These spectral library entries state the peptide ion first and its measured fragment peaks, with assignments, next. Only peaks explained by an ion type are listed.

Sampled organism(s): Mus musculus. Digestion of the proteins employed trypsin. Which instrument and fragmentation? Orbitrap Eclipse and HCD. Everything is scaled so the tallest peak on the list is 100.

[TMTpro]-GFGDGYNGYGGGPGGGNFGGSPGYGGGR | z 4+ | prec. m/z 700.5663
120.081 33 imm F
136.076 91 imm Y
155.081 10 int. GP
212.103 6 int. GGP
269.125 7 int. GGGP
332.164 33 y7(2+)
346.184 21 y4
362.236 13 b1
383.168 16 int. PGGGN
392.159 7 int. GYNG
481.310 7 a2
509.247 11 y5
509.304 27 b2
530.236 9 int. PGGGNF
566.268 35 y6
566.327 11 b3
646.296 7 y7-NH3
663.321 100 y7
681.353 33 b4
697.316 10 y16(2+)
738.374 69 b5
750.351 11 y8
807.374 18 y9
846.386 7 y10-H2O
864.395 77 y10
873.442 12 a6
901.438 25 b6
1011.463 19 y11
1015.481 17 b7
1072.502 26 b8
1296.576 7 y15
Estimated probability: 0.99